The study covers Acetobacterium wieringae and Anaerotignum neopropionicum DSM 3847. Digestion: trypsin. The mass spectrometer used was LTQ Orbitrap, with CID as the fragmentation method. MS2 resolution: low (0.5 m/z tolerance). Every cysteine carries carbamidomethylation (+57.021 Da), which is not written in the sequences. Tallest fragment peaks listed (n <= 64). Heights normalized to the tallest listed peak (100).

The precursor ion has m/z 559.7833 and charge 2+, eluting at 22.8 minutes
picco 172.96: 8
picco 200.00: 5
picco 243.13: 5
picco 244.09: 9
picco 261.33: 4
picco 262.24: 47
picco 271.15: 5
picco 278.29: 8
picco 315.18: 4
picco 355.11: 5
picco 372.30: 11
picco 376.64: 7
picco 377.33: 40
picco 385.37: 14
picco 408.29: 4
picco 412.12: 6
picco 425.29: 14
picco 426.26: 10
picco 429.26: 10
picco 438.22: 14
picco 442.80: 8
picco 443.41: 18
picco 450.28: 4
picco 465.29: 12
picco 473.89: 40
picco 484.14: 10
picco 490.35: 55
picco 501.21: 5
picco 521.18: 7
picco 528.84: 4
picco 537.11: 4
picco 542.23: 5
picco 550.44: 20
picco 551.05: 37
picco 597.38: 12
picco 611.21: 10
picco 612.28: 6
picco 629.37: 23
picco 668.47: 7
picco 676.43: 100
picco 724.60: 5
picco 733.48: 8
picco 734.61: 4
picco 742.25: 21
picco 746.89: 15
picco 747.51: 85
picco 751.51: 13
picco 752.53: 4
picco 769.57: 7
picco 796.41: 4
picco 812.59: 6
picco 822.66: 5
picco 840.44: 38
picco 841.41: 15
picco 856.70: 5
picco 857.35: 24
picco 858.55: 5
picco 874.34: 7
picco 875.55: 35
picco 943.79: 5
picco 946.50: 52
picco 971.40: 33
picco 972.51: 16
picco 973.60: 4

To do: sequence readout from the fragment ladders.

The precursor at m/z 559.7833, charge 2+, has a neutral mass of 1117.552 Da.

The y series is read from the C-terminus and starts from water plus a proton (19.018):
y2 262.24: +243.22 = tentatively D + K/Q, or E + N, or G + W, or R + S, order unknown
y3 377.33: +115.09 = D
y4 490.35: +113.02 = L/I
y5 676.43: +186.08 = W
y6 747.51: +71.08 = A
y7 875.55: +128.04 = K/Q
y8 946.50: +70.95 = A
From the last y ion to the intact peptide (MH+): 172.06 = tentatively A + T, or D + G, order unknown

b fragments, read from the N-terminus, starting with one proton (1.007):
b ion 244.09: +243.08 = tentatively D + K/Q, or E + N, or G + W, or R + S, order unknown
b ion 372.30: +128.21 = K/Q
b ion 443.41: +71.11 = A
b ion 629.37: +185.96 = W
b ion 742.25: +112.88 = L/I
b ion 857.35: +115.10 = D
The gap from the last b ion to the whole peptide (MH+, less water) is 243.20, which corresponds to tentatively D + K/Q, or E + N, or G + W, or R + S, order unknown

Combined: <gap 172.06>A(K/Q)AWLD<gap 243.22>. These steps give only the mass of each gap. Each L may be isoleucine.

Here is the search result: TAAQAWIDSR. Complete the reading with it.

172.06 Da is TA, whose residues add up to 172.085.
243.22 Da is SR, whose residues add up to 243.133.
The whole peptide comes to 1117.552 Da, against 1117.552 measured.

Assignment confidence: 99%
Marked peaks: b3 at 244.09, y2 at 262.24, b4-17 at 355.11, b4 at 372.30, y3 at 377.33, b5-18 at 425.29, y7^2 at 438.22, b5 at 443.41, y8^2 at 473.89, y4 at 490.35, precursor-18^2 at 551.05, b6 at 629.37, y5 at 676.43, b7-18 at 724.60, b7 at 742.25, y6 at 747.51, b8-17 at 840.44, b8-17 M+1 at 841.41, b8 at 857.35, y7 at 875.55, y8 at 946.50